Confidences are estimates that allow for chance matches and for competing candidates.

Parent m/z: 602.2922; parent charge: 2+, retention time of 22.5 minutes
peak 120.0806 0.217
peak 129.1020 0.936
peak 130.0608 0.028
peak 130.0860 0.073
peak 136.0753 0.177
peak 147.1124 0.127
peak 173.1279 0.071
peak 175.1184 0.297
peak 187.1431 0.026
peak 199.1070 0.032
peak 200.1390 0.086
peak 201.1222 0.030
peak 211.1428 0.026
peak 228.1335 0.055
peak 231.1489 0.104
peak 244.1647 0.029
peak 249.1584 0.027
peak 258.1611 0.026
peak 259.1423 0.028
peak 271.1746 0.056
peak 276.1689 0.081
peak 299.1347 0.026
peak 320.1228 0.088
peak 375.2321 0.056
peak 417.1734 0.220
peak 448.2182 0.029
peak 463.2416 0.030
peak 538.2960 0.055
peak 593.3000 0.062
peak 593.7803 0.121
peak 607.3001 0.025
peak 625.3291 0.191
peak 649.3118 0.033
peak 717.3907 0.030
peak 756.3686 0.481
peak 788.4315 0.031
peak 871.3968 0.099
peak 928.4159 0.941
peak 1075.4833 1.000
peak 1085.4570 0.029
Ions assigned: Imm-F at 120.0806 | Imm-Y at 136.0753 | internal-SI-CO at 173.1279 | y1 at 175.1184 | internal-SI at 201.1222 | b2-H2O at 258.1611 | b2-NH3 at 259.1423 | y2-NH3 at 271.1746 | b2 at 276.1689 | internal-FGD at 320.1228 | y3 at 375.2321 | b4 at 448.2182 | y4 at 538.2960 | p-NH3++ at 593.7803 | y5 at 625.3291 | y6 at 756.3686 | y7 at 871.3968 | y8 at 928.4159 | y9 at 1075.4833
Putative peptide: KFGDMSYSIR
Match confidence: firm, 99%
Modified residues: none
Calculated mass: 1202.5754 Da
Error: -4.6 ppm
Share of listed intensity explained: 67%
Organism: Homo sapiens

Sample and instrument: The sample was obtained from Homo sapiens. The sample: run type: fraction series; strain: HEK293; material: cells; dose: 1 mg peptide; fraction: 06. Digested with trypsin. Peptides were fragmented with HCD.